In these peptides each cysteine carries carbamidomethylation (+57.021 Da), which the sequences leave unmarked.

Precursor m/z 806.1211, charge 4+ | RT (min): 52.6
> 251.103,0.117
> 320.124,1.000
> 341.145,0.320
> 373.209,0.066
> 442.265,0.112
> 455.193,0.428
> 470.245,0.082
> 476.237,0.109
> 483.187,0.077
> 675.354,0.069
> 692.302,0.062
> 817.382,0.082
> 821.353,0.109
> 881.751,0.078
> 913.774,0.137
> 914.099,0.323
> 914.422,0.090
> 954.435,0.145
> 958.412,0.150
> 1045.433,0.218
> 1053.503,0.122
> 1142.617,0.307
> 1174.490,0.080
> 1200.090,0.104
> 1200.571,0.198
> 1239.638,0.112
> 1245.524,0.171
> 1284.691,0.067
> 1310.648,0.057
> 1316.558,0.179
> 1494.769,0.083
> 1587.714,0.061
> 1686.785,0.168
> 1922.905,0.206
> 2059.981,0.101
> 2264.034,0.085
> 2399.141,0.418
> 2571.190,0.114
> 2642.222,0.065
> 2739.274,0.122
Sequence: FGDYPAGDPELHHVVGTLAAESHETDEAEK (99%)
Mods: none; Chemical formula: C140H205N37O51; Precursor mass error: -1.0 ppm; Matched intensity: 68%; Bonds covered: 17 of 29; Taxon: Sordaria macrospora
Matched peaks:
> 251.103,0.117 ?
> 320.124,1.000 b3
> 341.145,0.320 internal PAGD
> 373.209,0.066 ?
> 442.265,0.112 ?
> 455.193,0.428 a4
> 470.245,0.082 ?
> 476.237,0.109 y4
> 483.187,0.077 b4
> 675.354,0.069 ?
> 692.302,0.062 y6
> 817.382,0.082 ?
> 821.353,0.109 y7
> 881.751,0.078 ?
> 913.774,0.137 y26+++
> 914.099,0.323 ?
> 914.422,0.090 ?
> 954.435,0.145 ?
> 958.412,0.150 y8
> 1045.433,0.218 y9
> 1053.503,0.122 ?
> 1142.617,0.307 ?
> 1174.490,0.080 y10
> 1200.090,0.104 y22++
> 1200.571,0.198 ?
> 1239.638,0.112 ?
> 1245.524,0.171 y11
> 1284.691,0.067 ?
> 1310.648,0.057 ?
> 1316.558,0.179 y12
> 1494.769,0.083 ?
> 1587.714,0.061 y15
> 1686.785,0.168 y16
> 1922.905,0.206 y18
> 2059.981,0.101 y19
> 2264.034,0.085 b22
> 2399.141,0.418 y22
> 2571.190,0.114 y24
> 2642.222,0.065 y25
> 2739.274,0.122 y26

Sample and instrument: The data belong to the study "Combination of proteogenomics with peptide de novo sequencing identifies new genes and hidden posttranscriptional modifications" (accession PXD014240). Taxon: Sordaria macrospora. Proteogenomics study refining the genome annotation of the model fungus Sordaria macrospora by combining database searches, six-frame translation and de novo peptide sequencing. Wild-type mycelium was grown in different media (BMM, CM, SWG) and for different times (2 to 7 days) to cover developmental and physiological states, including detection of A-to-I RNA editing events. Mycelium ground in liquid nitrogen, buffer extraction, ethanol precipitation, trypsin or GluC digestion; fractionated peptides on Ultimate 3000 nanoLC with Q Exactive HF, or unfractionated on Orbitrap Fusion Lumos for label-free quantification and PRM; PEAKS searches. The peptides result from digestion with trypsin.